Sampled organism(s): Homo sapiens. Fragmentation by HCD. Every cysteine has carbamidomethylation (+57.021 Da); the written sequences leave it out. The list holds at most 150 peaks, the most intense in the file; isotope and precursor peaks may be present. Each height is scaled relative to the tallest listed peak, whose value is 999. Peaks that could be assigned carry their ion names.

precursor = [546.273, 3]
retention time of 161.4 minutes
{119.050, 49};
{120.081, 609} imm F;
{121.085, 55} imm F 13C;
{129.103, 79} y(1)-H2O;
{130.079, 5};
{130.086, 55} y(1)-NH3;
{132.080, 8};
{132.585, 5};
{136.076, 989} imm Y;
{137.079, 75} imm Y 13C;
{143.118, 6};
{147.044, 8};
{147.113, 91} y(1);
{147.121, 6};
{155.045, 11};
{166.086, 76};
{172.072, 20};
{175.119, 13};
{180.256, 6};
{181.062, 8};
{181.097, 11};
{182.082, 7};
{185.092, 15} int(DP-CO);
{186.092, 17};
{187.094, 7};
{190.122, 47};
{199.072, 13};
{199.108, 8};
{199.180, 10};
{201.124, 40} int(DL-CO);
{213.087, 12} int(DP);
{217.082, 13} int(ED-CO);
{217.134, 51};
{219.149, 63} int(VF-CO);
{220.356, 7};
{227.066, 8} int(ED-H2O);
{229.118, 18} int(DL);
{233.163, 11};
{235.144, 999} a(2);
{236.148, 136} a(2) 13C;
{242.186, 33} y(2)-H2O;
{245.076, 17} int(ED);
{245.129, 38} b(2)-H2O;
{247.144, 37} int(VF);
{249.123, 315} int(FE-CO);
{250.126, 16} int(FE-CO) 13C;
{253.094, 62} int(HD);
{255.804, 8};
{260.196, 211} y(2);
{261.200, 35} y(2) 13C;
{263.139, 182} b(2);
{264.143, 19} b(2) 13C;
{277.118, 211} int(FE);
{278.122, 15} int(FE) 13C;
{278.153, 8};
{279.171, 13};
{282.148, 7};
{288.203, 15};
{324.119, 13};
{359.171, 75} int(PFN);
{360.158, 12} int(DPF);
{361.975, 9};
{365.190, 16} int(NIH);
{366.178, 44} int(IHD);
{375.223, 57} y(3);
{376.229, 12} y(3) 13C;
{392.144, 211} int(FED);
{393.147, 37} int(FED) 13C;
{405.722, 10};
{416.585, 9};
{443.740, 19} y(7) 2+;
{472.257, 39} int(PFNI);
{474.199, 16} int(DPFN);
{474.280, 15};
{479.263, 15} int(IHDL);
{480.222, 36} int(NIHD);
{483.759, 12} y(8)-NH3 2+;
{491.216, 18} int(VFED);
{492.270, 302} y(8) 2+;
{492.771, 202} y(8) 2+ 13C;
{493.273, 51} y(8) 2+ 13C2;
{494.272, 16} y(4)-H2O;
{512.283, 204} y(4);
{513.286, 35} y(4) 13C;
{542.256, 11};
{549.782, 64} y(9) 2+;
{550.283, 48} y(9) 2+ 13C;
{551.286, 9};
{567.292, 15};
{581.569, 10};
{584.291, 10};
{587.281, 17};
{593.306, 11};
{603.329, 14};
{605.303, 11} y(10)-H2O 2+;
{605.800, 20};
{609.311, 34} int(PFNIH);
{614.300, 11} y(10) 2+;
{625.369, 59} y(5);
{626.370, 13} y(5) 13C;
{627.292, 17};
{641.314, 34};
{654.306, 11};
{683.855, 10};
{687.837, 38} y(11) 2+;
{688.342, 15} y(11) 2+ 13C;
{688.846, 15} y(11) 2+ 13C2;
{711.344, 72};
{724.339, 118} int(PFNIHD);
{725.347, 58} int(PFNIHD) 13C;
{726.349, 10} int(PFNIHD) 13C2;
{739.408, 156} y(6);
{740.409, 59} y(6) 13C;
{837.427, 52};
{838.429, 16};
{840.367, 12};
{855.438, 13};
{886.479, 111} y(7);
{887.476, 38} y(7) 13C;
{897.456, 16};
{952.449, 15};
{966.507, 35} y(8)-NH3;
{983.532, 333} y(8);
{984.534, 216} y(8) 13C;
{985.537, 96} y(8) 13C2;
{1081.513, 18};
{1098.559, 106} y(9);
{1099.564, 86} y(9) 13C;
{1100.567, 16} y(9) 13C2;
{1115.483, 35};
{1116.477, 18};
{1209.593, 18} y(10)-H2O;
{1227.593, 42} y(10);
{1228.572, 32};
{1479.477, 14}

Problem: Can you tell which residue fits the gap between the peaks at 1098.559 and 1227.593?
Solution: Gap 129.034: glutamate (E), residue mass 129.043.

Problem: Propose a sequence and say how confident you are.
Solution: {"YVFEDPFNIHDLK": "very high, 99%"}

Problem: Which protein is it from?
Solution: ATP-dependent 6-phosphofructokinase, liver type (PFKL, P17858), residues 593 to 605.

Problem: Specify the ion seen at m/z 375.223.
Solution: m/z: 375.223 | Ion: y(3) | Description: the last 3 residues (DLK), charge 1+

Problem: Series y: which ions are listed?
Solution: y1, y2, y3, y4, y5, y6, y7, y8, y9, y10 and y11.